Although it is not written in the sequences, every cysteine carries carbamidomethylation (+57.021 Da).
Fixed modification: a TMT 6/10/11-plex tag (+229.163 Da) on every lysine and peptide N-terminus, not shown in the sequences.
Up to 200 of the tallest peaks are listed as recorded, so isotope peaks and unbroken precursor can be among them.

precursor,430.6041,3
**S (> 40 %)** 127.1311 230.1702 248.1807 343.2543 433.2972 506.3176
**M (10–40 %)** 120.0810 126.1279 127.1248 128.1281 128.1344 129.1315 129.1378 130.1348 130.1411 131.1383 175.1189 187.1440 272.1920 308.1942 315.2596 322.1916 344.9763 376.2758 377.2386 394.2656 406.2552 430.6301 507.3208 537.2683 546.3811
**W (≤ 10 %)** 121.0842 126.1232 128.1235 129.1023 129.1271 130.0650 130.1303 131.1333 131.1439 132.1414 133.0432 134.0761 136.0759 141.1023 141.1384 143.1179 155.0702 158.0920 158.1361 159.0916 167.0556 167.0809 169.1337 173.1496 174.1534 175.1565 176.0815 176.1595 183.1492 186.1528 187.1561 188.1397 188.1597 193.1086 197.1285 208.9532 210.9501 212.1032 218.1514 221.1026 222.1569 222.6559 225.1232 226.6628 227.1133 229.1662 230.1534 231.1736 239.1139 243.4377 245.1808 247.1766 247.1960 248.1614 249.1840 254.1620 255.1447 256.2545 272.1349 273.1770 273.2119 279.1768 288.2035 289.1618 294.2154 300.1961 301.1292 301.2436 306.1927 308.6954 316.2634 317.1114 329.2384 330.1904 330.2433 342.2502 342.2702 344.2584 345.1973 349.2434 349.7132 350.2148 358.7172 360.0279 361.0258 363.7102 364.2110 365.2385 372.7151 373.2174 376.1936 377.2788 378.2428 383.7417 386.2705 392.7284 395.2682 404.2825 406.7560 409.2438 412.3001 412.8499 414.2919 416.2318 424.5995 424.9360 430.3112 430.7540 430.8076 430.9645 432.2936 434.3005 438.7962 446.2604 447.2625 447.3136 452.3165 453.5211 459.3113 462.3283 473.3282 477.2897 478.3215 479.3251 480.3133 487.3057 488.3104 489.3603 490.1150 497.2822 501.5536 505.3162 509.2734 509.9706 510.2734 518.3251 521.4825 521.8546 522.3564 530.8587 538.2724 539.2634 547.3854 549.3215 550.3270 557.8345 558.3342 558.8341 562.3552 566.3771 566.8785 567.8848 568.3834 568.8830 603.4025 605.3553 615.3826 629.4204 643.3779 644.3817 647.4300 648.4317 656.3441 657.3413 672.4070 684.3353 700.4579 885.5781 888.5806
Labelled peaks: reporter = 126.1232, reporter = 126.1279, reporter = 127.1248, reporter = 127.1311, reporter = 128.1235, reporter = 128.1281, reporter = 128.1344, reporter = 129.1271, reporter = 129.1315, reporter = 129.1378, reporter = 130.1303, reporter = 130.1348, reporter = 130.1411, reporter = 131.1333, reporter = 131.1383, reporter = 131.1439, reporter isotope = 132.1414, immonium Y = 136.0759, tag ion = 230.1702, tag ion isotope = 231.1736, a1 = 315.2596, a1 isotope = 316.2634, b3^2 = 322.1916, b1 = 343.2543, b1 isotope = 344.2584, b4-H2O^2 = 363.7102, b4-H2O^2 isotope = 364.2110, b4^2 = 372.7151, b4^2 isotope = 373.2174, y1 = 376.2758, y1 isotope = 377.2788, y5-H2O^2 = 383.7417, p-H2O^3 = 424.5995, p-H2O^3 isotope = 424.9360, y2 = 433.2972, y2 isotope = 434.3005, a2 = 478.3215, a2 isotope = 479.3251, b2 = 506.3176, b2 isotope = 507.3208, y3 = 546.3811, y3 isotope = 547.3854, a3 = 615.3826, y4-H2O = 629.4204, b3 = 643.3779, b3 isotope = 644.3817, y4 = 647.4300, y4 isotope = 648.4317
Best hit: LYHTLGK
Certainty: 0.95
Modified residues: only the fixed ones; Molecular formula: C55[13C]8H102N12[15N]2O14; Mass error: -0.3 ppm; Intensity explained: 59%; Bond coverage: 6 of 6; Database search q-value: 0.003; Protein match: Anaphase-promoting complex subunit 5 (ANAPC5, Q9UJX4); Protein's organism: Homo sapiens; Measured neutral mass: 1288.790 Da

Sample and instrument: Sample organism: Homo sapiens. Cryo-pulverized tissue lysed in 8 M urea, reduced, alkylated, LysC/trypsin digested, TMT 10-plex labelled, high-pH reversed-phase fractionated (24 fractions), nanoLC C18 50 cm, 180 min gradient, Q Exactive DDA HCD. Sample details: material: lung tissue; clinical group: never-smoker lung adenocarcinoma without EGFR or ALK alteration; extract: tryptic peptides, high-pH reversed-phase fraction, global proteome; fraction: 24. For digestion, trypsin was used. The peptide ions were fragmented by HCD; the mass spectrometer was Q Exactive.